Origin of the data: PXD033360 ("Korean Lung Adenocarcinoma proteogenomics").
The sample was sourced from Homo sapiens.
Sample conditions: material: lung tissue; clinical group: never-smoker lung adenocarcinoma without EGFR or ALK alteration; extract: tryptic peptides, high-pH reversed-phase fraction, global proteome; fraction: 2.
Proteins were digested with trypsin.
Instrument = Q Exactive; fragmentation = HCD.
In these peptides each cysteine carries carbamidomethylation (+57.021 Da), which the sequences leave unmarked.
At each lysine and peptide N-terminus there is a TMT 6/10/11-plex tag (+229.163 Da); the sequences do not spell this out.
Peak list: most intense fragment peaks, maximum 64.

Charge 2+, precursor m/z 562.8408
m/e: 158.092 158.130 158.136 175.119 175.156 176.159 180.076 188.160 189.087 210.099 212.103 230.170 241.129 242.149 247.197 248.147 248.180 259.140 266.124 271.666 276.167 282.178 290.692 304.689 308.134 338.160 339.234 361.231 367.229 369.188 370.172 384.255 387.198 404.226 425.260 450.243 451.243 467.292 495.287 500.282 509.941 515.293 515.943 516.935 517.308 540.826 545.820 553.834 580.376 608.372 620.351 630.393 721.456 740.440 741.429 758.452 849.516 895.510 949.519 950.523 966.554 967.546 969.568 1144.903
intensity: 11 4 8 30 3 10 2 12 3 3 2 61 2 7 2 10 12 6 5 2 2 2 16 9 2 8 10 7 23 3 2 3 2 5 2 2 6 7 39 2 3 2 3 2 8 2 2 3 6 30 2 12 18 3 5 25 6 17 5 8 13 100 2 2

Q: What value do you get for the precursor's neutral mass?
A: The m/z less the proton mass (1.00728), all multiplied by 2, is 1123.667 Da.

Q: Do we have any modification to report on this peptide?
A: No, there is none to report.

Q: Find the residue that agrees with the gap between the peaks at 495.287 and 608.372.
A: Measured gap 113.085 versus residue mass 113.084: a match to leucine or isoleucine (L/I).

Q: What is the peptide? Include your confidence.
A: HQILQTR 0.99

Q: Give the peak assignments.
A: y1-17 at 158.092, y1 at 175.119, intact tag at 230.170, QI internal at 242.149, y2-17 at 259.140, y2 at 276.167, a1 at 339.234, b4^2 at 361.231, b1 at 367.229, y3-17 at 387.198, y3 at 404.226, b5^2 at 425.260, a2 at 467.292, b2 at 495.287, y4-17 at 500.282, y4 at 517.308, prec-18^2 at 553.834, a3 at 580.376, b3 at 608.372, y5 at 630.393, b4 at 721.456, y6-18 at 740.440, y6-17 at 741.429, y6 at 758.452, b5 at 849.516

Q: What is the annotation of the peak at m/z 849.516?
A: Ion b5 is the peak at m/z 849.516: the first 5 residues (HQILQ), charge 1+.

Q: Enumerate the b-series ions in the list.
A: b1, b2, b3, b4 and b5.

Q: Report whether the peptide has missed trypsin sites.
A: There are none.

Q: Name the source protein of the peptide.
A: Pulmonary surfactant-associated protein A1 (SFTPA1, Q8IWL2), residues 116 to 122; number of other genes with the same peptide: 1.